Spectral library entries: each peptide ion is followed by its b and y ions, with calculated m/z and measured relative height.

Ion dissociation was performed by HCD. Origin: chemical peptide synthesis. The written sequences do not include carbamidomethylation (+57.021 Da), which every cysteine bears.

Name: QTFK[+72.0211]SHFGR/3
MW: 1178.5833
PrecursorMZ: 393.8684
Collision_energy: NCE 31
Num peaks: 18
175.119 179 y1
190.108 23 y3++
230.114 47 b2
232.140 314 y2
258.638 377 y4++
302.154 647 y5++
332.669 1 b5++
379.209 810 y3
401.198 9 b6++
402.212 999 y6++
474.732 3 b7++
475.746 699 y7++
503.243 11 b8++
516.268 280 y4
526.270 116 y8++
603.300 692 y5
803.416 122 y6
950.484 16 y7

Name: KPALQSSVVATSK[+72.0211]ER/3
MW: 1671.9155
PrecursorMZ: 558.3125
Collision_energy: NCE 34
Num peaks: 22
175.119 238 y1
226.155 32 b2
252.642 16 y3++
269.671 27 b5++
297.192 25 b3
304.162 83 y2
313.187 53 b6++
346.682 36 y5++
410.276 93 b4
491.290 31 b10++
504.278 208 y3
538.335 58 b5
591.310 428 y4
625.367 40 b6
692.357 811 y5
712.399 394 b7
763.394 999 y6
811.467 661 b8
862.463 411 y7
910.536 169 b9
961.531 57 y8
981.573 37 b10

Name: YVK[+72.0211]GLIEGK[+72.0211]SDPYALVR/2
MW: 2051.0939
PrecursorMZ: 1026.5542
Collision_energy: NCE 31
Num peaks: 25
175.119 530 y1
274.187 204 y2
387.271 150 y3
458.309 251 y4
463.255 491 b3
520.277 76 b4
589.314 10 y10++
610.332 58 b10++
621.372 30 y5
633.361 310 b5
716.372 82 b12++
718.425 999 y6
746.445 85 b6
795.430 8 y14++
833.452 113 y7
875.487 15 b7
895.488 284 y15++
920.484 529 y8
939.498 34 b16++
1120.600 95 y9
1177.621 704 y10
1306.664 683 y11
1419.748 368 y12
1532.832 14 y13
1589.853 325 y14

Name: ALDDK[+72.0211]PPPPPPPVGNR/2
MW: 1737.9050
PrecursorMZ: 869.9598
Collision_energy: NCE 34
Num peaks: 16
175.119 128 y1
185.128 75 b2
300.155 61 b3
415.182 63 b4
417.235 314 y8++
465.761 618 y9++
514.288 458 y10++
542.305 31 y5
562.814 442 y11++
615.298 46 b5
639.357 132 y6
736.410 272 y7
833.463 377 y8
930.516 686 y9
1027.568 696 y10
1124.621 999 y11